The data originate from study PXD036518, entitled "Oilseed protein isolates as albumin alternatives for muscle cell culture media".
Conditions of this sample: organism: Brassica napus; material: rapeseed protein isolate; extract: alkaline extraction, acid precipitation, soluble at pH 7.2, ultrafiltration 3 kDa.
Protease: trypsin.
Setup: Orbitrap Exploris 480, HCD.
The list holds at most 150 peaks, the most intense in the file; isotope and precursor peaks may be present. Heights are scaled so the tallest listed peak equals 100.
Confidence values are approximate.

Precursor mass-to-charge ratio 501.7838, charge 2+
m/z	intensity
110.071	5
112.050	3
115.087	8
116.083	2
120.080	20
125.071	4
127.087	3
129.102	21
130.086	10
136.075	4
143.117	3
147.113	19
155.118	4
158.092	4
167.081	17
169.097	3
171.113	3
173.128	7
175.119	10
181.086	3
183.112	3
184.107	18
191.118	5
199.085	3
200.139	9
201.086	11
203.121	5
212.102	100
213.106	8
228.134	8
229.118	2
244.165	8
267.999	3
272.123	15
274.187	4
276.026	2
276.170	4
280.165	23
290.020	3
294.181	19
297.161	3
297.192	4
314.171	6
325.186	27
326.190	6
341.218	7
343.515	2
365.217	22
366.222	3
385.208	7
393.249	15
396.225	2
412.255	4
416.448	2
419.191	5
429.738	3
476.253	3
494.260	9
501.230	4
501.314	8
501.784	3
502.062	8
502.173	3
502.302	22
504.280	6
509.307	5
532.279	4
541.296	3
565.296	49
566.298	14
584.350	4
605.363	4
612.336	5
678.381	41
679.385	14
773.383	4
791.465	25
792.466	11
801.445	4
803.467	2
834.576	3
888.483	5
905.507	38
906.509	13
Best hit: PNIIAEAFK (99%)
Modifications: none | Monoisotopic mass: 1001.5546 Da | Error: -1.5 ppm | Explained intensity: 70% | Bond coverage: 8 of 8 | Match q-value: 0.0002 | Specificity: one end was not made by the enzyme | Order taken from the database: none
Identified fragments:
b2 212.102
y5 565.296
y6 678.381
y8 905.507
b3 325.186
y7 791.465
y3 365.217
y1-H2O 129.102
F immonium 120.080
y2 294.181
y1 147.113
a2 184.107
internal-AEA 272.123
y6 13C 679.385
y5 13C 566.298
y8 13C 906.509
internal-AE 201.086
y7 13C 792.466
y1-NH3 130.086
internal-NI-CO 200.139
y4 494.260
b2 13C 213.106
internal-NI 228.134
internal-IAEA 385.208
internal-NII 341.218
internal-IAE 314.171
b3 13C 326.190
b5 509.307
y8-NH3 888.483
internal-AEAF 419.191
internal-NIIA 412.255
y2-H2O 276.170
a3 297.192
y3 13C 366.222
precursor^2+ 501.784
y4-H2O 476.253